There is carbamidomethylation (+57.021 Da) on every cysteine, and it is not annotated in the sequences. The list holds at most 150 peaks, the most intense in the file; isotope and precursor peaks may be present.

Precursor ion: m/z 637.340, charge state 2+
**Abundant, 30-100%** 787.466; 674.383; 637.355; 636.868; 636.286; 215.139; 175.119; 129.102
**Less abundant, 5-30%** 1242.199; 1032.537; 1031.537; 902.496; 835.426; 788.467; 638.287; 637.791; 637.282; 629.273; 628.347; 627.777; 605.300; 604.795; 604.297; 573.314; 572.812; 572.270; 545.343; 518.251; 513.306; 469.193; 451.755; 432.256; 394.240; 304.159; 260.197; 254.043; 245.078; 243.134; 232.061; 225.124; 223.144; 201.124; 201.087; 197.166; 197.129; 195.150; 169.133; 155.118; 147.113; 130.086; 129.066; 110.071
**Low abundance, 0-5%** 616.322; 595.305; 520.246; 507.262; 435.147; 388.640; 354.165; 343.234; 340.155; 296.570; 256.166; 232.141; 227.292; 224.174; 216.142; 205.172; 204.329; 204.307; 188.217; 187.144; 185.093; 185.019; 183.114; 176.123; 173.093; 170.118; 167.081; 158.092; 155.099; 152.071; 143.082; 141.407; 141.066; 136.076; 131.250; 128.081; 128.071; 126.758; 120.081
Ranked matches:
- EIEDLELKER, very likely, 90%
Molecular formula: C54H92N14O21 | Intensity explained: 36% | Species: Homo sapiens | Observed mass: 1272.665 Da | Residues the ladder does not order: none
Peak labels:
mz,ion
158.092,y1-NH3
175.119,y1
176.123,y1 iso1
215.139,a2
216.142,a2 iso1
225.124,b2-H2O
243.134,b2
304.159,y2
354.165,b3-H2O
394.240,y6 2+
432.256,y3
451.755,y7 2+
469.193,b4-H2O
507.262,y8-H2O 2+
545.343,y4
572.812,y9 2+
573.314,y9 2+ iso1
674.383,y5
787.466,y6
788.467,y6 iso1
902.496,y7
1031.537,y8
1032.537,y8 iso1

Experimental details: This sample is of Homo sapiens origin. Fragmentation was done with HCD.